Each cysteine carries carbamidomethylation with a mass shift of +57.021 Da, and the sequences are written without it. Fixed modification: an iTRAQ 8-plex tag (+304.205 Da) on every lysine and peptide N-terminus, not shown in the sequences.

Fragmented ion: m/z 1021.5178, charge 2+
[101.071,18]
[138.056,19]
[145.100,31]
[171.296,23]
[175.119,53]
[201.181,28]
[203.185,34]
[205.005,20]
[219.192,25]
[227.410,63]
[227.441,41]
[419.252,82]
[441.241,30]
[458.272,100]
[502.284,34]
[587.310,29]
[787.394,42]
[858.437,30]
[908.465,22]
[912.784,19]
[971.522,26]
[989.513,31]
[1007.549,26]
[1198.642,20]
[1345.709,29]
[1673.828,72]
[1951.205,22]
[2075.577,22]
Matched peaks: 175.12 [y(1) +R], 458.27 [y(4) +PSV], 587.31 [y(5) +E], 787.39 [y(7) +AE], 858.44 [y(8) +A], 971.52 [y(9) +L], 1198.64 [y(11) +QV], 1345.71 [y(12) +F], 419.25 [b(1) +N], 441.24 [y(4)-NH3], 908.47 [b(5)-CH4SO], 101.07 [immonium Q]
Suggested sequence: NMM[Oxidation]FQVLAAEEPSVR
Est. probability: 0.60
Could also be: NM[Oxidation]MFQVLAAEEPSVR - 0.35
Same sequence; the site is what is uncertain.
Protein's organism: Capra hircus

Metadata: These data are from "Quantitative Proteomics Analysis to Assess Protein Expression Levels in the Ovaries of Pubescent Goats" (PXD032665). The sample was prepared from Capra hircus. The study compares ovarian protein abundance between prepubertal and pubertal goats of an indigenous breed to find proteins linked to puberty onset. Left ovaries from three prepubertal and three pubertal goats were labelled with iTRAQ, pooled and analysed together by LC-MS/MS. Experimental condition: strain: Anhui white goat; material: ovary; itraq mix: prepubertal and pubertal ovaries. Protein digestion was performed with trypsin. The instrument in this experiment was Q Exactive HF.